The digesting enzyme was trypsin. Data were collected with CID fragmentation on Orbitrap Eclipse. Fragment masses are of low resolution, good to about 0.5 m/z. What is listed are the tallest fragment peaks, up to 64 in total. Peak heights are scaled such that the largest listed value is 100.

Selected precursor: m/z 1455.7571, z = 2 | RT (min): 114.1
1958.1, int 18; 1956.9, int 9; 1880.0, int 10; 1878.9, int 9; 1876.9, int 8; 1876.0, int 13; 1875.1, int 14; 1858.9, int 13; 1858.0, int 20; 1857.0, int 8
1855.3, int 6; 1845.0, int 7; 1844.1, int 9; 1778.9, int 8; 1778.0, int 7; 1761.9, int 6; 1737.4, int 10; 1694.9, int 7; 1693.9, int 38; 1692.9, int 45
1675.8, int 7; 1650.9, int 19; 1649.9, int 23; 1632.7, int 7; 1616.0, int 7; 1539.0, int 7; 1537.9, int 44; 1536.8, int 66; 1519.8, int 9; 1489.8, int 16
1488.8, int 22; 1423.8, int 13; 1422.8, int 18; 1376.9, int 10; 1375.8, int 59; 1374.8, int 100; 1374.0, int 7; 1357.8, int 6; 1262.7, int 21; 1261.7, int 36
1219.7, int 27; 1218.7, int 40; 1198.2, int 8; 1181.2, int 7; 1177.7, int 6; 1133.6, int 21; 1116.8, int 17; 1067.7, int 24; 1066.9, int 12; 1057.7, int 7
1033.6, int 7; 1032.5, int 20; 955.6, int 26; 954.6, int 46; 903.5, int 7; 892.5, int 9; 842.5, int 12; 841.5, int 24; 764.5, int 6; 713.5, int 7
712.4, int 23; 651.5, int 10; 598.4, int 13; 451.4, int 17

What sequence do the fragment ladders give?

Neutral mass 2909.500 Da (precursor m/z 1455.7571, 2+).

y series | from C-terminus | start H2O + H+ (19.018):
y1 451.4: +432.4 = K(+304.21)
y2 598.4: +147.0 = F
y3 712.4: +114.0 = N
y4 841.5: +129.1 = E
y5 954.6: +113.1 = L/I
y6 1067.7: +113.1 = L/I
y ion 1218.7: +151.0 = a stretch that the mass alone does not identify
y ion 1422.8: +204.1 = possibly F + G, or G + M(+15.99) (order not shown)
y ion 1536.8: +114.0 = N
y ion 1649.9: +113.1 = L/I
y ion 1778.0: +128.1 = Q
y ion 1878.9: +100.9 = T
From the last y ion up to MH+: 1031.6 = a stretch that the mass alone does not identify

b series | from N-terminus | start H+ (1.007):
b ion 903.5: +902.5 = a stretch that the mass alone does not identify
b ion 1032.5: +129.0 = E
b ion 1133.6: +101.1 = T
b ion 1261.7: +128.1 = Q
b ion 1374.8: +113.1 = L/I
b ion 1488.8: +114.0 = N
b ion 1692.9: +204.1 = possibly F + G, or G + M(+15.99) (order not shown)
b ion 1956.9: +264.0 = possibly T + Y (order not shown)

That gives {902.5}ETQLN{204.1}{151.0}LLENFK[TMTpro]; these steps do not settle the rest. L stands for leucine or isoleucine, which have the same mass.

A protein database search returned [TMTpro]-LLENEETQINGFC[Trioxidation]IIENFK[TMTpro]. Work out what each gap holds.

[TMTpro]-LLENE accounts for the 902.5 gap (calc. 902.503).
GF accounts for the 204.1 gap (calc. 204.090).
C[Trioxidation] accounts for the 151.0 gap (calc. 150.994).
Calculated mass 2909.498 Da; observed 2909.500 Da.

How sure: 90%
Fragment ions:
- 451.4: y1
- 598.4: y2
- 712.4: y3
- 713.5: y3+i
- 841.5: y4
- 842.5: y4+i
- 903.5: b5
- 954.6: y5
- 955.6: y5+i
- 1032.5: b6
- 1033.6: b6+i
- 1067.7: y6
- 1133.6: b7
- 1218.7: y7
- 1219.7: y7+i
- 1261.7: b8
- 1262.7: b8+i
- 1357.8: b9-17
- 1374.8: b9
- 1375.8: b9+i
- 1422.8: y9
- 1423.8: y9+i
- 1488.8: b10
- 1489.8: b10+i
- 1519.8: y10-17
- 1536.8: y10
- 1537.9: y10+i
- 1632.7: y11-17
- 1649.9: y11
- 1650.9: y11+i
- 1675.8: b12-17
- 1692.9: b12
- 1693.9: b12+i
- 1778.0: y12
- 1778.9: y12+i
- 1878.9: y13
- 1880.0: y13+i
- 1956.9: b14